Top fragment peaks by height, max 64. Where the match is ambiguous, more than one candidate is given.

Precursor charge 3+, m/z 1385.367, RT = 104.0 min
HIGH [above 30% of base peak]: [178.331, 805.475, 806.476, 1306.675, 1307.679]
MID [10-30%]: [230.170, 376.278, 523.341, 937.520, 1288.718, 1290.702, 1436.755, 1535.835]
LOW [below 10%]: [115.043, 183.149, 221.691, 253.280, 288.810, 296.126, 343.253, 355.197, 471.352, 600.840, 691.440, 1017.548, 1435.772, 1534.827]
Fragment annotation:
m/z 230.170: intact tag
m/z 355.197: internal PISG
m/z 376.278: y1
m/z 471.352: b2
m/z 523.341: y2
m/z 691.440: b4
m/z 805.475: b5
m/z 806.476: y4
m/z 937.520: y5
m/z 1017.548: b7
m/z 1288.718: b10
m/z 1306.675: y9
m/z 1307.679: y9 13C
m/z 1435.772: b11
m/z 1534.827: b12
m/z 1535.835: b12 13C
Suggested sequence: K(+229.16)IGYNPDTVAFVPISGWNGDNMLEPSANMPWFK(+229.16) (prob. 55%); (+229.16)-KIGYNPDTVAFVPISGWNGDNMLEPSANMPWFK(+229.16) (prob. 35%)

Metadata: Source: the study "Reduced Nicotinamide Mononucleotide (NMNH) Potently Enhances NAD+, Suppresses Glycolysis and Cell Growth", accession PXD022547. Sample source (organism): Homo sapiens. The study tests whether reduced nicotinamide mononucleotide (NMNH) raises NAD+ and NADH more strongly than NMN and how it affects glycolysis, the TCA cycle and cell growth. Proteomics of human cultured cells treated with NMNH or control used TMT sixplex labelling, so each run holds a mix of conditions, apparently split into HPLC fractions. Conditions of this sample: material: cultured cells. Enzymatic digestion was performed using trypsin. Acquisition: HCD on Orbitrap Fusion Lumos.